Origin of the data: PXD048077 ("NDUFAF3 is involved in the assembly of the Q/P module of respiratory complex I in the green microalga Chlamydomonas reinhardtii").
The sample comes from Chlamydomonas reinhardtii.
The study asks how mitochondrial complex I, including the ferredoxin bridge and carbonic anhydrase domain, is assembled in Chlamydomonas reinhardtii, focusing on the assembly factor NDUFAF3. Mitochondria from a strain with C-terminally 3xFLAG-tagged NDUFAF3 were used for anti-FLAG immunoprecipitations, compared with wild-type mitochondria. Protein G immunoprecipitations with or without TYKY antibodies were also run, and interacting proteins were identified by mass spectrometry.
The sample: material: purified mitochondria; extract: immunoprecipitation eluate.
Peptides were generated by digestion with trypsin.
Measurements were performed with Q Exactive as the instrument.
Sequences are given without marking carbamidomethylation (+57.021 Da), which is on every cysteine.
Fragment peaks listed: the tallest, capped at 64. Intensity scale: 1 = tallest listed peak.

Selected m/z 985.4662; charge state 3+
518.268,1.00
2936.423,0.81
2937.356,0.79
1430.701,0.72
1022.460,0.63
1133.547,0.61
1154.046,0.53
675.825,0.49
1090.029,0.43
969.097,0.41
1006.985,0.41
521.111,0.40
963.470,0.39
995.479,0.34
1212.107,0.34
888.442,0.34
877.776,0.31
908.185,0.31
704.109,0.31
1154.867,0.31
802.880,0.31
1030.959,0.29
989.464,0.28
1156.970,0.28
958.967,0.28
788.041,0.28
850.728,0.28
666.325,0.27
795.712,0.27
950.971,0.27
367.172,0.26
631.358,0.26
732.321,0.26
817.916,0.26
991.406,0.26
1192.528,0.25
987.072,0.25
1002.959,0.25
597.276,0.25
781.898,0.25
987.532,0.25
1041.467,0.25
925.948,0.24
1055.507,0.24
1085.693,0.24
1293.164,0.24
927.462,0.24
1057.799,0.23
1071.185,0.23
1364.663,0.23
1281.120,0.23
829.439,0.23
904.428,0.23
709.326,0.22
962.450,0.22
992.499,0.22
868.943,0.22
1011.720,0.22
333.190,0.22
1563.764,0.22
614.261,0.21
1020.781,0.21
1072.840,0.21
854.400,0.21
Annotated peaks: 333.190 -> y2, 518.268 -> y4, 631.358 -> y5, 888.442 -> y7, 1192.528 -> y10, 1212.107 -> y22++, 958.967 -> y18-NH3++, 1154.046 -> y21-NH3++, 666.325 -> b13-H2O++, 1430.701 -> b14-H2O
Potential peptides:
- DGIMDVFDKIGGTVLSNSCGPCIGQWK - 0.60
- something else - 0.40